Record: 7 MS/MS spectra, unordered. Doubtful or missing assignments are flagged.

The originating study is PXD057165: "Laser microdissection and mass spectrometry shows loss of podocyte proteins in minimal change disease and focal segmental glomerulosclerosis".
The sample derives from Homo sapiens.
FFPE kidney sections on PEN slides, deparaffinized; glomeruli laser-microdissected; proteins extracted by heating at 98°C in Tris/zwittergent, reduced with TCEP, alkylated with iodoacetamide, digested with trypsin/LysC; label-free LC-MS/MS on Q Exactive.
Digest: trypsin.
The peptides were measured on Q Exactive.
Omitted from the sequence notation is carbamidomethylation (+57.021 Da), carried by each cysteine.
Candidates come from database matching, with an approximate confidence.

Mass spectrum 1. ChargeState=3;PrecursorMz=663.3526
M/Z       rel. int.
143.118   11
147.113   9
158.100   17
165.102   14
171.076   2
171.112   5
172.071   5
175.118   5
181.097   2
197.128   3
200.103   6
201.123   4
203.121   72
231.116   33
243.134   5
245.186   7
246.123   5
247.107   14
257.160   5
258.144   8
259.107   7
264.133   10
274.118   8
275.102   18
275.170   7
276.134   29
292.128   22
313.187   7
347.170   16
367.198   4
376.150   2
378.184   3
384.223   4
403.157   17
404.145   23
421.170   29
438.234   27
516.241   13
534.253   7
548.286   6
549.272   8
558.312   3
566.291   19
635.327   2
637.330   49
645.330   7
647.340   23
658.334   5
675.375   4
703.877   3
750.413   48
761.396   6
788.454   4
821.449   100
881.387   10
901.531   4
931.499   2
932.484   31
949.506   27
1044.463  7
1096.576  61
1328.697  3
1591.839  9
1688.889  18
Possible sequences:
1) GLEPGQEYNVLLTAEK[+14.0157]GR: 0.30
2) GLEPGQEYNVLLTAE[+14.0157]KGR: 0.05
These differ only in where the modification sits.
Peak labels for the first candidate: 175.118 = y1, 675.375 = y6, 788.454 = y7, 703.877 = y12^2, 1591.839 = y14, 1688.889 = y15, 171.112 = b2, 143.118 = a2

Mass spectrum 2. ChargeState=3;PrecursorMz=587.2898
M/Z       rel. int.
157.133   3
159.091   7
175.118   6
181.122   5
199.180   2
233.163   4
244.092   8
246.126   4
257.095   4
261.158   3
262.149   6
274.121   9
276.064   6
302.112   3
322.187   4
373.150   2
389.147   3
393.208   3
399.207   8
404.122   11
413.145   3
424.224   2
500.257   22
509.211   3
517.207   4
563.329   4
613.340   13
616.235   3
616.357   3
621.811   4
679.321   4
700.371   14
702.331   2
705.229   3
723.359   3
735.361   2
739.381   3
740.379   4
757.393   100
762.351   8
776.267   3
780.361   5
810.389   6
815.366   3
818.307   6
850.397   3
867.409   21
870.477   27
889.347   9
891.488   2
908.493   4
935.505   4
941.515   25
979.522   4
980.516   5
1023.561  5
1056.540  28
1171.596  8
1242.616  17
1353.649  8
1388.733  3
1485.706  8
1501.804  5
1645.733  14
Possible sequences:
1) AHGQDLGTLGSCLQRF: 0.90
Monoisotopic mass: 1758.8472 Da; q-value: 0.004; Protein: Collagen alpha-3(IV) chain (COL4A3, Q01955); Protein positions: 1482-1497; Cleavage: one end was not made by the enzyme
Peak labels: 322.187 = y2, 563.329 = y4, 723.359 = y5, 810.389 = y6, 867.409 = y7, 509.211 = b5, 679.321 = b7, 780.361 = b8, 850.397 = y7-17, 762.351 = b8-18

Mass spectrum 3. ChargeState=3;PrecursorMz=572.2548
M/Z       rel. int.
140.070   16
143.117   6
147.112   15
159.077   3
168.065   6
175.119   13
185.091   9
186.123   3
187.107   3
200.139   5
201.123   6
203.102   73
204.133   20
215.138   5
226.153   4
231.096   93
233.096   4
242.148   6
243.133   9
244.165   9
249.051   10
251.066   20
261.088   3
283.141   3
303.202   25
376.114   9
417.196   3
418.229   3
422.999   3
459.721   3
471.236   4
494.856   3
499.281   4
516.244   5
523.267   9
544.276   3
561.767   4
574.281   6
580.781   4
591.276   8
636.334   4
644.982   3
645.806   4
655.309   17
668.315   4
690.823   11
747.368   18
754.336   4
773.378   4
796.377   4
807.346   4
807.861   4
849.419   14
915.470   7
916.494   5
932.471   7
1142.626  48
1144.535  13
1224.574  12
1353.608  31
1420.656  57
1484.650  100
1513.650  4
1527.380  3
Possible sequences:
1) TEMEDLM[+15.9949]SSK[+14.0157]DDVGK: 0.75
2) TEMEDLM[+15.9949]SSKD[+14.0157]DVGK: 0.10
These differ only in where the modification sits.
Protein: Myosin-9 (MYH9, P35579); Protein positions: 1504-1518
Peak labels for the first candidate: 147.112 = y1, 204.133 = y2, 303.202 = y3, 418.229 = y4, 849.419 = y8, 1224.574 = y11, 1353.608 = y12, 1484.650 = y13, 807.346 = y14^2, 231.096 = b2, 186.123 = y2-18, 187.107 = y2-17, 668.315 = y12-18^2, 1420.656 = y13-64, 203.102 = a2, 233.096 = internal EM-28, 261.088 = internal EM, 376.114 = internal MED

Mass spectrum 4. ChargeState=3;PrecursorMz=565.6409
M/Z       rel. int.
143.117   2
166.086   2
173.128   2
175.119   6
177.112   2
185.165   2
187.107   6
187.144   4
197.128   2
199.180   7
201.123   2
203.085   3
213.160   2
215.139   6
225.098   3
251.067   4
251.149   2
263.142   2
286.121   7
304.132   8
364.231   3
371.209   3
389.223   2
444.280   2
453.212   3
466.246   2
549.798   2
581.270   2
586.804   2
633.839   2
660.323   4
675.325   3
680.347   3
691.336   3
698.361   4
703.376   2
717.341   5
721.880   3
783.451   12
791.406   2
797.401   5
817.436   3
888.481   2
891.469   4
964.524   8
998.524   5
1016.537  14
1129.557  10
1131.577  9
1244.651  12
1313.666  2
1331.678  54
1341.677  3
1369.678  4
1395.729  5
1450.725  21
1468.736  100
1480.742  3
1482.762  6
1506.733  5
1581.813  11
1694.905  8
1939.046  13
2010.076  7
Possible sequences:
1) LLHSLDQAK[+14.0157]EELER: 0.85
Monoisotopic mass: 1693.8999 Da; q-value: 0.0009; Protein: Laminin subunit alpha-5 (LAMA5, O15230); Protein positions: 2443-2456
Peak labels: 175.119 = y1, 675.325 = y5, 817.436 = y6, 888.481 = y7, 1016.537 = y8, 1131.577 = y9, 1244.651 = y10, 1331.678 = y11, 1468.736 = y12, 1581.813 = y13, 791.406 = y13^2, 364.231 = b3, 998.524 = y8-18, 1313.666 = y11-18, 1450.725 = y12-18, 199.180 = a2, 1694.905 = parent, 173.128 = internal SL-28, 201.123 = internal SL, 225.098 = internal HS, 251.149 = internal LH

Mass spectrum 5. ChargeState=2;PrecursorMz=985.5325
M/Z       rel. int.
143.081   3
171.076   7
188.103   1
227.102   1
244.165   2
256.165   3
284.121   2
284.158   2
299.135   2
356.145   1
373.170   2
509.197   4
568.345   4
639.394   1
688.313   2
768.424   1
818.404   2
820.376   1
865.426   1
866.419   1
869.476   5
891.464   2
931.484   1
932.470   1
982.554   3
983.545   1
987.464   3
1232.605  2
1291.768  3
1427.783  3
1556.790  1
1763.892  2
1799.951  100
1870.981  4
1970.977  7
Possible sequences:
1) VAP[+15.9949]EEHPVLLTEAPLNPK: 0.70
Peak labels: 244.165 = y2, 568.345 = y5, 639.394 = y6, 768.424 = y7, 869.476 = y8, 982.554 = y9, 1291.768 = y12, 1799.951 = y16, 1870.981 = y17, 284.158 = b3, 891.464 = y16-18^2, 256.165 = a3, 509.197 = internal P[+15.9949]EEH

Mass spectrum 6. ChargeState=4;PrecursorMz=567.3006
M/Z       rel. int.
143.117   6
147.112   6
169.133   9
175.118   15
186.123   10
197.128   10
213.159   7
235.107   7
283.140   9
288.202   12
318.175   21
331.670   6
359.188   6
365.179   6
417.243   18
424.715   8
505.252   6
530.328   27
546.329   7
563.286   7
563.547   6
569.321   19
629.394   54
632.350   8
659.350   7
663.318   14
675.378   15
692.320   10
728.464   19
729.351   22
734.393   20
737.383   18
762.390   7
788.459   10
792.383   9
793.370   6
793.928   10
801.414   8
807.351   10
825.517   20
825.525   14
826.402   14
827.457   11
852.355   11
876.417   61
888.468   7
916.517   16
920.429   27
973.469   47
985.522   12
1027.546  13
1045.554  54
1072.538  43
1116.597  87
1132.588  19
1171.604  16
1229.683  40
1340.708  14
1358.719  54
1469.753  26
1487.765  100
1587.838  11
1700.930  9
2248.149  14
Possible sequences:
1) QKHSQAVEELAEQLEQTK[+14.0157]R: 0.85
Monoisotopic mass: 2265.1713 Da; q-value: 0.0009; Protein: Myosin-9 (MYH9, P35579); Protein positions: 1192-1210
Peak labels: 175.118 = y1, 546.329 = y4, 675.378 = y5, 788.459 = y6, 916.517 = y7, 1045.554 = y8, 1116.597 = y9, 1229.683 = y10, 1358.719 = y11, 1487.765 = y12, 1027.546 = y8-18, 1340.708 = y11-18, 1469.753 = y12-18, 663.318 = b6-17, 331.670 = b6-18^2, 762.390 = b7-17

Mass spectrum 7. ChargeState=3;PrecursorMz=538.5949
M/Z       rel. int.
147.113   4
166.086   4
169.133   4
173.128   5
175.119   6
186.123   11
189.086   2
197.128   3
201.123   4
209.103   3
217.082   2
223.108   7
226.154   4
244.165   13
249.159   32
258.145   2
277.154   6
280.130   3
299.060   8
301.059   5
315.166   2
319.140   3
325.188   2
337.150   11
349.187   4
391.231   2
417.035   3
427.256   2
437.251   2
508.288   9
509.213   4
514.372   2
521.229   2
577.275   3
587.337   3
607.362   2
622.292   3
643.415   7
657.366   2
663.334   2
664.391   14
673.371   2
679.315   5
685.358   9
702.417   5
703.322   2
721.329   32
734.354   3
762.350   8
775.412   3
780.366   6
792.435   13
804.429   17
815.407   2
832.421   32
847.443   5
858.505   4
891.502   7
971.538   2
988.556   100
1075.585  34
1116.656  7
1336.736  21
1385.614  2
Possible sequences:
1) AHGQDLGTLGSCLQ[+0.9840]R: 0.90
Monoisotopic mass: 1612.7628 Da; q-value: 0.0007; Protein: Collagen alpha-3(IV) chain (COL4A3, Q01955); Protein positions: 1482-1496
Peak labels: 175.119 = y1, 577.275 = y4, 721.329 = y6, 209.103 = b2, 509.213 = b5, 622.292 = b6, 679.315 = b7, 780.366 = b8, 703.322 = y6-18, 762.350 = b8-18